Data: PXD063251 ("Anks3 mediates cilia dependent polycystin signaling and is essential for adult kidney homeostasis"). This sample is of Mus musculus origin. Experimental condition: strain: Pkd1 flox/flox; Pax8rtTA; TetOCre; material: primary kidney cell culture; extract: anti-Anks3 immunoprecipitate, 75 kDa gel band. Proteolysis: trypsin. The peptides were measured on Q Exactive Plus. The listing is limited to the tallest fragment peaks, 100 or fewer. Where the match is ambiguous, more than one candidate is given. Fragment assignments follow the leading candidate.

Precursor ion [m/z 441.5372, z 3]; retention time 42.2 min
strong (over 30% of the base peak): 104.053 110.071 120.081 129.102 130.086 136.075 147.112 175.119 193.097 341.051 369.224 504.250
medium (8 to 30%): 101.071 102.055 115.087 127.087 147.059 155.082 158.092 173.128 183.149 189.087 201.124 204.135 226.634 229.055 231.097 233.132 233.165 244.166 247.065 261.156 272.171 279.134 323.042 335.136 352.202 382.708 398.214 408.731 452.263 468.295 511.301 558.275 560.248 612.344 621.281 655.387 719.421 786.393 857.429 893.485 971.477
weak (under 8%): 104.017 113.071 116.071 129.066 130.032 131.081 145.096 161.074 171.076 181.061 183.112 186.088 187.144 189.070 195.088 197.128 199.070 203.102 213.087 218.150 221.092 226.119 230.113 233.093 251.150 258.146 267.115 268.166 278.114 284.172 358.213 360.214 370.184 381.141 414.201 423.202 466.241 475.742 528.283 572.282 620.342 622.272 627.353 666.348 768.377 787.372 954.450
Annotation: y1 at 147.112, y2 at 204.135, y3 at 261.156, y3²⁺ at 131.081, y4 at 398.214, y5 at 511.301, y6 at 612.344, y7 at 786.393, y8 at 857.429, y9 at 971.477, b2 at 189.070, b10²⁺ at 560.248, y1-H2O at 129.102, y1-NH3 at 130.086, y7-H2O at 768.377, y9-NH3 at 954.450, a2 at 161.074, internal GYN at 335.136, M immonium at 104.053, H immonium at 110.071, Y immonium at 136.075
Candidate peptides:
1. MGYNAC(pam)TLHGGK (90%)
Mods: propionamide on C6; Theoretical neutral mass: 1321.5907 Da; Mass error: -0.7 ppm; Bond coverage: 10 of 11; Source protein: Probable ATP-dependent RNA helicase DDX23 (Ddx23, D3Z0M9); Location: 686-697; Organism: Mus musculus; Neutral mass: 1321.590 Da; Residues the ladder does not order: M1-G2